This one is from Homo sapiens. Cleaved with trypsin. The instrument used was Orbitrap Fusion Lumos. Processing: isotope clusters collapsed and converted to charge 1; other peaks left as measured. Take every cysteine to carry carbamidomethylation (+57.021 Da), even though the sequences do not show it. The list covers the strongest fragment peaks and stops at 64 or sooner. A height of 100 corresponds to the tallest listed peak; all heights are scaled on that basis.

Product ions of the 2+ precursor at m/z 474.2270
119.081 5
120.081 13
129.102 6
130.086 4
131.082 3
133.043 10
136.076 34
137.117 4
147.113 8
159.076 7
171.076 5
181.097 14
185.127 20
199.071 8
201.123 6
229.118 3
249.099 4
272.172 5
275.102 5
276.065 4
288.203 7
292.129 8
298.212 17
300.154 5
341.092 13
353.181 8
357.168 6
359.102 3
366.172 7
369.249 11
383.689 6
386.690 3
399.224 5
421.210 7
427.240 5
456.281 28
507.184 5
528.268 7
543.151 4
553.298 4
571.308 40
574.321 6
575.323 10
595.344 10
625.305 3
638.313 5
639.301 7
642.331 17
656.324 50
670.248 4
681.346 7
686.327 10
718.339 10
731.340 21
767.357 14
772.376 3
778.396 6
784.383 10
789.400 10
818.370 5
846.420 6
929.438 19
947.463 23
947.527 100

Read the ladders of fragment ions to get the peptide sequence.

Precursor m/z = 474.2270, charge = 2+, neutral mass = 946.439 Da.

y-ion series, C-terminus onward, starting at 19.018 (water plus a proton):
y1 185.127: +166.109 = R(+10.01)
y2 300.154: +115.027 = D
y3 399.224: +99.070 = V
y4 528.268: +129.044 = E
y5 656.324: +128.056 = Q
y6 784.383: +128.059 = Q
Subtracting the last y ion from MH+: 163.06 = Y

With a calculated mass of 946.438 Da, YQQEVDR[+10.0083] is the matched peptide.

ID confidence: 0.99
Peak assignments:
* 136.08 = Y immonium
* 185.13 = y1
* 275.10 = b2-17
* 292.13 = b2
* 300.15 = y2
* 383.69 = y6-18^2
* 399.22 = y3
* 528.27 = y4
* 638.31 = y5-18
* 639.30 = y5-17
* 656.32 = y5
* 767.36 = y6-17
* 784.38 = y6